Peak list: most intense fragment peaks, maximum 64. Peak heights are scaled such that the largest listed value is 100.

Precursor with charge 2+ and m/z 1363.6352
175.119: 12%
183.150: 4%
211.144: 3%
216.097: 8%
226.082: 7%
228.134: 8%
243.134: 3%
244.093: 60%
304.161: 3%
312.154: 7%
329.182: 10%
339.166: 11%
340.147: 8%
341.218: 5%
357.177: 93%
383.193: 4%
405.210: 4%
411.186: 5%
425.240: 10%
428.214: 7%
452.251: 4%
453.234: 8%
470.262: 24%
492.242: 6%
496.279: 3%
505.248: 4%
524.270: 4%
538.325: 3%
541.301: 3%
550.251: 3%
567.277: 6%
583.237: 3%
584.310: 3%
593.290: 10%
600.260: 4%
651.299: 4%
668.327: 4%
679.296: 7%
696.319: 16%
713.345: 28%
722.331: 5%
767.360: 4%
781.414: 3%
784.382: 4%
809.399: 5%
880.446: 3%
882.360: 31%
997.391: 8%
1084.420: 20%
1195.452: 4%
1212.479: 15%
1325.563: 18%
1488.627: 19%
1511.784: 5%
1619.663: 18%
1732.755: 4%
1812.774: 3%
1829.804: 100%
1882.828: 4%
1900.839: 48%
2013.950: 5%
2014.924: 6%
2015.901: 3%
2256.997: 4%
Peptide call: NELLNEIAPIMYLQSDC[+57.0215]ETSTER
Match probability: 0.99
Molecular formula: C114H184N30O43S2; Bond coverage: 21 of 22; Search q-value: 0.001; Stretches of unproven order: N1-E2
Annotated peaks:
175.119: 12% = y1+
183.150: 4% = internal PI-CO
211.144: 3% = internal PI
216.097: 8% = a2+
226.082: 7% = b2-H2O+
228.134: 8% = internal LN
243.134: 3% = internal EL
244.093: 60% = b2+
304.161: 3% = y2+
312.154: 7% = unassigned
329.182: 10% = a3+
339.166: 11% = b3-H2O+
340.147: 8% = b3-NH3+
341.218: 5% = internal LLN
357.177: 93% = b3+
383.193: 4% = unassigned
405.210: 4% = y3+
411.186: 5% = unassigned
425.240: 10% = unassigned
428.214: 7% = internal NEIA
452.251: 4% = b4-H2O+
453.234: 8% = b4-NH3+
470.262: 24% = b4+
492.242: 6% = y4+
496.279: 3% = unassigned
505.248: 4% = internal PIMY
524.270: 4% = unassigned
538.325: 3% = unassigned
541.301: 3% = unassigned
550.251: 3% = unassigned
567.277: 6% = b5-NH3+
583.237: 3% = unassigned
584.310: 3% = b5+
593.290: 10% = y5+
600.260: 4% = unassigned
651.299: 4% = unassigned
668.327: 4% = unassigned
679.296: 7% = unassigned
696.319: 16% = b6-NH3+
713.345: 28% = b6+
722.331: 5% = y6+
767.360: 4% = unassigned
781.414: 3% = unassigned
784.382: 4% = unassigned
809.399: 5% = b7-NH3+
880.446: 3% = b8-NH3+
882.360: 31% = y7+
997.391: 8% = y8+
1084.420: 20% = y9+
1195.452: 4% = y10-NH3+
1212.479: 15% = y10+
1325.563: 18% = y11+
1488.627: 19% = y12+
1511.784: 5% = unassigned
1619.663: 18% = y13+
1732.755: 4% = y14+
1812.774: 3% = y15-NH3+
1829.804: 100% = y15+
1882.828: 4% = y16-H2O+
1900.839: 48% = y16+
2013.950: 5% = unassigned
2014.924: 6% = unassigned
2015.901: 3% = unassigned
2256.997: 4% = y19+

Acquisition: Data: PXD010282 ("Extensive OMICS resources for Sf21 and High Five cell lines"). Species in the dataset: Spodoptera frugiperda and Trichoplusia ni. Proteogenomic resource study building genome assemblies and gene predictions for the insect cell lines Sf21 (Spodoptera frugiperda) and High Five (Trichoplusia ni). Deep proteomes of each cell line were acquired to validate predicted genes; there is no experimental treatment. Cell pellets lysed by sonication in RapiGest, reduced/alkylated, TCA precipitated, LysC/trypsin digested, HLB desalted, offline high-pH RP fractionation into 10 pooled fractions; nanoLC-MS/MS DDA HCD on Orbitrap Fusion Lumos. Experimental condition: strain: Sf21; material: cells; extract: tryptic peptides, high pH reversed-phase prefractionated; method: MaxQuant Andromeda peak list, HCD FTMS. Digestion of the proteins employed trypsin. The peak lists were processed by MaxQuant, which moves fragments of known charge to their 1+ m/z.